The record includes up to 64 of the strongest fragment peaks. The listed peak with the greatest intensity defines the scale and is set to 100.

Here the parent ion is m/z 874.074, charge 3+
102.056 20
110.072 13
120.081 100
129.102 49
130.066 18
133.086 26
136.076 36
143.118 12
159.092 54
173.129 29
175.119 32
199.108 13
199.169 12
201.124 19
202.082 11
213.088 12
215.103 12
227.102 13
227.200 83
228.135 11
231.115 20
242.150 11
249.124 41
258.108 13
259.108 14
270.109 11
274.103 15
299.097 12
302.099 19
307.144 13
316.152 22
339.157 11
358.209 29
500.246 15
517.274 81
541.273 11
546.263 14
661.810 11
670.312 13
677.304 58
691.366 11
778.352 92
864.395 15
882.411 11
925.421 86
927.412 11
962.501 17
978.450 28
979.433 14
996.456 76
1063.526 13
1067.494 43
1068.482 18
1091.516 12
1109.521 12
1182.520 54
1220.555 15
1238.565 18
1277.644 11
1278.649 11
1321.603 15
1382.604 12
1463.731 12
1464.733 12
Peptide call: EFGSPH[Carbamidomethyl]GINLETVDAAFTC[Carbamidomethyl]PGTSR
Reliability: 0.65
Measured neutral mass: 2619.200 Da
Explained peaks: y1 +R = 175.119; y5 = 517.274; y6 +C[Carbamidomethyl] = 677.304; y6++ = 339.157; y7 +T = 778.352; y8 +F = 925.421; y10 +AA = 1067.494; y11 +D = 1182.520; b8 = 882.411; b9 +N = 996.456; b12++ +LET = 670.312; y5-NH3 = 500.246; b2-H2O = 259.108; b8-H2O = 864.395; b9-H2O = 978.450; b9-NH3 = 979.433; b10-H2O++ = 546.263; b12-NH3++ = 661.810; a1 = 102.056; a2 = 249.124; internal TV-CO = 173.129; internal TV = 201.124; internal VD = 215.103; internal IN = 228.135; internal DAA = 258.108; internal TVD = 316.152; imm. H = 110.072; imm. F = 120.081

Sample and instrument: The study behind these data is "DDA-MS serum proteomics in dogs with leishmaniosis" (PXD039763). Sample species: Canis lupus familiaris. Recorded for this sample: material: serum; extract: SCX elution 100 mM NH4HCO3. Enzymatic digestion was performed using trypsin. Spectra from Q Exactive.